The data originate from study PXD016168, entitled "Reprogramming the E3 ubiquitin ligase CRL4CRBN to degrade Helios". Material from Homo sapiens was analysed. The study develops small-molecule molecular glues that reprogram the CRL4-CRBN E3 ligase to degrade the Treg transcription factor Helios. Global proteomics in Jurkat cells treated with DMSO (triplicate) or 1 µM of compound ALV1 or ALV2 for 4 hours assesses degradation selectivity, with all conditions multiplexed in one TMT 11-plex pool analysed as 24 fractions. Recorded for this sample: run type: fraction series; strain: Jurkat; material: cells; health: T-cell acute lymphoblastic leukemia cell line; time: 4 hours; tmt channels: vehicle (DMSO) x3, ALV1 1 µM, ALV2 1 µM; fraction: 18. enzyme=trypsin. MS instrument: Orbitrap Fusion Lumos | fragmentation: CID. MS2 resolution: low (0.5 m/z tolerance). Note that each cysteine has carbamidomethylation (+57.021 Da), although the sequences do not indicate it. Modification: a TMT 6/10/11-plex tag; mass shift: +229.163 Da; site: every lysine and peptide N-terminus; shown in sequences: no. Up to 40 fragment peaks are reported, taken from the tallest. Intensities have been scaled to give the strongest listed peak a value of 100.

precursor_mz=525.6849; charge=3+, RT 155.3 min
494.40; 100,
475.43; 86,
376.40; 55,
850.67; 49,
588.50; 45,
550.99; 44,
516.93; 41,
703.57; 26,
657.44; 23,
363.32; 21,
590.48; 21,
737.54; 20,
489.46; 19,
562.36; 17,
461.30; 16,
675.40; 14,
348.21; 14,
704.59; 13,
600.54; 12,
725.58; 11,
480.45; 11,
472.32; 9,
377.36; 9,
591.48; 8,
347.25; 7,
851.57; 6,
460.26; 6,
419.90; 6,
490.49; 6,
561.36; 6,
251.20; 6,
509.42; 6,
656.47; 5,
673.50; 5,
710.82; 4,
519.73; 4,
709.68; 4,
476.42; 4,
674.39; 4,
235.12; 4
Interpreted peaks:
376.40	y1 +K
475.43	y2 +V
588.50	y3 +I
725.58	y4 +H
363.32	y4²⁺
419.90	y5²⁺ +L
737.54	b5
850.67	b6 +L
494.40	b7²⁺ +H
550.99	b8²⁺ +I
600.54	b9²⁺ +V
509.42	b3-H2O
377.36	y1 iso1
851.57	b6 iso1
First choice: PLSPILHIVK
Chance of being right: 0.99
Modified residues: only the fixed ones; Calculated mass: 1574.0325 Da; Cleavages seen: 5 of 9; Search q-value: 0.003; Protein match: Protein transport protein Sec24B (SEC24B, O95487); Protein positions: 1222-1231; Precursor neutral mass: 1574.033 Da; Stretches of unproven order: P1-I5